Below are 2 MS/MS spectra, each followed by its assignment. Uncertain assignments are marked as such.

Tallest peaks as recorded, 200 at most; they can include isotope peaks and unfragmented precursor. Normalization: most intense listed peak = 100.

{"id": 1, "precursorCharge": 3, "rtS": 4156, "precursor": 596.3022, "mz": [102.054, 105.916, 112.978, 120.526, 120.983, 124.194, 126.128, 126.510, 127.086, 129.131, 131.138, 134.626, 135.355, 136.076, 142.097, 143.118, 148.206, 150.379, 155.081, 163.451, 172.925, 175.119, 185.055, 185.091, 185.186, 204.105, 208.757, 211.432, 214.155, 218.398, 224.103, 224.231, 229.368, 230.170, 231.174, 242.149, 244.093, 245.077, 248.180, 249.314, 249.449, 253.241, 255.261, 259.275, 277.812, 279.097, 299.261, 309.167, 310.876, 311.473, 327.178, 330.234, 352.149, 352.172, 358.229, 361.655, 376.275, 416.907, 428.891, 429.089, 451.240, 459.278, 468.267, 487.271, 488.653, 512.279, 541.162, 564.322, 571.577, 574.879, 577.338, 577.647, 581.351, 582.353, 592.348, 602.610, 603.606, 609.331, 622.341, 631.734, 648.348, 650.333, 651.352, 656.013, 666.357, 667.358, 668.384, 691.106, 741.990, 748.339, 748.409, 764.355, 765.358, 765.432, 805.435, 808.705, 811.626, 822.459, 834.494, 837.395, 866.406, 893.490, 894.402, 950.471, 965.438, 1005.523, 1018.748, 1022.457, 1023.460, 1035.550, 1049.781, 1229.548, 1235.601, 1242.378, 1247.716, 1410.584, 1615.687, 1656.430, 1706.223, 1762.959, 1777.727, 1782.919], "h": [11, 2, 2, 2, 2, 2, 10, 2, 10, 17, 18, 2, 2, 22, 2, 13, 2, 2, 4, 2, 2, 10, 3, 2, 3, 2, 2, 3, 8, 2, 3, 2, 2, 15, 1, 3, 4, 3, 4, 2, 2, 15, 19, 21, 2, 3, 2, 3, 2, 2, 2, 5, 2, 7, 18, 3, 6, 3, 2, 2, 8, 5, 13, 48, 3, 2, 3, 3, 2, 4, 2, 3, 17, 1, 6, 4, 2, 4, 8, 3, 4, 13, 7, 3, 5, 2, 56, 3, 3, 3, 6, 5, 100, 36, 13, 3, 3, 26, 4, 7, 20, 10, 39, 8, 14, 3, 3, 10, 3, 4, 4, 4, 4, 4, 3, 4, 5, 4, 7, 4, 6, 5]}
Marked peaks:
765.358,b_4
668.384,y_5
487.271,b_2
894.402,b_5
765.432,y_6
822.459,y_7
136.076,Imm-Y
866.406,a_5
358.229,b_1
131.138,reporter
129.131,reporter
581.351,y_4
230.170,whole tag
965.438,b_6
805.435,y_7-NH3
468.267,y_3
650.333,b_3
102.054,Imm-E
126.128,reporter
175.119,y_1
127.086,internal GP-CO
1022.457,b_7
893.490,y_8
622.341,a_3
451.240,y_3-NH3
352.172,y_2-NH3
651.352,y_5-NH3
748.409,y_6-NH3
459.278,a_2
330.234,a_1
155.081,internal GP
279.097,internal YD
564.322,y_4-NH3
245.077,internal DE
1023.460,b_7 M+1
748.339,b_4-NH3
185.091,internal PS
582.353,y_4 M+1
231.174,whole tag M+1
Suggested sequence: (+229.16)-QEYDEAGPSIVH(+57.02)R - medium

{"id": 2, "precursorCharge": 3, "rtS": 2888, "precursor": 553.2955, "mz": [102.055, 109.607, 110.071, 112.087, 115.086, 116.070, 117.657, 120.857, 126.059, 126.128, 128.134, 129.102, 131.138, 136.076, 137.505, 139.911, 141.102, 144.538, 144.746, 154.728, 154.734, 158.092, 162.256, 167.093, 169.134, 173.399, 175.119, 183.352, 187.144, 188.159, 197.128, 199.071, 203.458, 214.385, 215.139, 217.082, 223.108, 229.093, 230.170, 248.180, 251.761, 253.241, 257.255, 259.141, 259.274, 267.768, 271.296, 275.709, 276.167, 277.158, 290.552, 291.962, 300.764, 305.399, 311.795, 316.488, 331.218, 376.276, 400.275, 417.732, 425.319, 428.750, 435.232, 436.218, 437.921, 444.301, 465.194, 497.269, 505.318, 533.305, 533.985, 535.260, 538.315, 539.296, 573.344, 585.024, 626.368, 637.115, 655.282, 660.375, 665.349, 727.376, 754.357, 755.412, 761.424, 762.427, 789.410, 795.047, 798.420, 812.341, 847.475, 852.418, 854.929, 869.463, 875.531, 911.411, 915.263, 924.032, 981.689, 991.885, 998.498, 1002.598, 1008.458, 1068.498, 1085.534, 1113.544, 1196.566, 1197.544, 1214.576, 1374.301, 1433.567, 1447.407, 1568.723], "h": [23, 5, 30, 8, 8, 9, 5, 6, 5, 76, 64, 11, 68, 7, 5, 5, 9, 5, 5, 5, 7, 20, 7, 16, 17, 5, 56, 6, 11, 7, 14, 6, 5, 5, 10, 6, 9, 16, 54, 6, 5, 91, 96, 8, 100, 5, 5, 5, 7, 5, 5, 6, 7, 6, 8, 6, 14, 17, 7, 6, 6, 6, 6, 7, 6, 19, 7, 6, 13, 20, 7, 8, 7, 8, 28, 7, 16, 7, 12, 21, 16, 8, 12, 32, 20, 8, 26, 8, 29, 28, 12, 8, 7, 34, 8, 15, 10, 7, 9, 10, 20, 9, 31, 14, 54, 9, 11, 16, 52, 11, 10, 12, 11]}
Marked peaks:
126.128,reporter
131.138,reporter
128.134,reporter
175.119,y_1
230.170,whole tag
1085.534,y_10
1214.576,y_11
869.463,y_8
110.071,Imm-H
798.420,y_7
573.344,b_3
789.410,b_5
102.055,Imm-E
660.375,b_4
158.092,y_1-NH3
998.498,y_9
761.424,a_5
533.305,y_5
444.301,b_2
1197.544,y_11-NH3
331.218,b_1
1068.498,y_10-NH3
1196.566,y_11-H2O
727.376,y_6
112.087,Imm-R-NH3
762.427,a_5 M+1
259.141,y_2-NH3
276.167,y_2
435.232,y_8²⁺
Suggested sequence: (+229.16)-TIESEAAH(+57.02)GTVTR - medium

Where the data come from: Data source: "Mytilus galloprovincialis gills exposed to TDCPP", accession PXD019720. Species sampled: Mytilus galloprovincialis. Protein digestion was performed with trypsin. Note that the instrument was LTQ Orbitrap Elite.